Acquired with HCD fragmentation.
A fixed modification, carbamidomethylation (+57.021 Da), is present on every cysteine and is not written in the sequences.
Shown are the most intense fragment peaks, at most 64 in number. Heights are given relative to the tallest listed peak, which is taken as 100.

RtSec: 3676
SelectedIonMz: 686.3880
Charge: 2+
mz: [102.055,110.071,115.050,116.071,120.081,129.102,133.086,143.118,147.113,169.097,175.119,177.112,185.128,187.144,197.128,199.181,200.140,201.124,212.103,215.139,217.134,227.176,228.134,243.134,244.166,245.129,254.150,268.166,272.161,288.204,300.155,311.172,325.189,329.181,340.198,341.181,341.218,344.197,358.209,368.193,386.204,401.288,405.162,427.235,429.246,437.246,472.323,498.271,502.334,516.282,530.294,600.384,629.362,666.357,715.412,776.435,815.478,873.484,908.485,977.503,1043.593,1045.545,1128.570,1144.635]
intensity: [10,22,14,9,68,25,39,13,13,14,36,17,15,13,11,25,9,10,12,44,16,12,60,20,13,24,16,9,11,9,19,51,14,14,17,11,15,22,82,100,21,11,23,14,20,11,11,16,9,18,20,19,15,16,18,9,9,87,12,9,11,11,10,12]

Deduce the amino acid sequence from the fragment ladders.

Precursor (2+) at m/z 686.3880: neutral mass 1370.761 Da.

y-ion ladder, read starting at the C-terminus, from H2O plus a proton (19.018):
y1 147.113: +128.095 = K
y3 358.209: +211.096 = perhaps N + P (order unknown)
y4 429.246: +71.037 = A
y5 530.294: +101.048 = T
y6 629.362: +99.068 = V
y7 776.435: +147.073 = F
y8 873.484: +97.049 = P
y10 1043.593: +170.109 = perhaps A + V, or G + L/I (order unknown)
y11 1144.635: +101.042 = T
Intact peptide (MH+) less the final y ion: 227.13 = perhaps A + R, or L/I + N, or Q + V (order unknown)

Take a proton (1.007) as the start and read the b series from the N-terminus:
b? 115.050: +114.043 = a mass that would fit N, or G + G
b? 228.134: +113.084 = L/I
b? 329.181: +101.047 = T
b? 386.204: +57.023 = G

From b 386.204, y 873.484 and the neutral mass: 113.09 = L/I

Combined: [114.043 Da]LTGLPFVTA[211.096 Da]K. These steps give only the mass of each gap. L = Leu or Ile.

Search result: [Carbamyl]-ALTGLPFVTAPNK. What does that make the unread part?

The gap of 114.043 is [Carbamyl]-A, calculated 114.043.
The gap of 211.096 is PN, calculated 211.096.
Whole peptide: calculated 1370.756 Da, measured 1370.761.

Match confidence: 99%
Marked peaks: {"b1": 115.050, "Imm-F": 120.081, "y1-H2O": 129.102, "y1": 147.113, "int. AP": 169.097, "int. LT-CO": 187.144, "int. LT-H2O": 197.128, "a2": 200.140, "int. VT": 201.124, "int. PN": 212.103, "int. LT": 215.139, "int. PF-CO": 217.134, "b2": 228.134, "int. PF": 245.129, "int. LTG-H2O": 254.150, "int. GLP": 268.166, "int. LTG": 272.161, "b3-H2O": 311.172, "b3": 329.181, "y3-H2O": 340.198, "y3-NH3": 341.181, "int. PFV": 344.197, "y3": 358.209, "b4-H2O": 368.193, "b4": 386.204, "y4": 429.246, "y8(2+)": 437.246, "int. PFVTA": 516.282, "y5": 530.294, "y6": 629.362, "y7": 776.435, "y8": 873.484, "y10": 1043.593, "y11": 1144.635}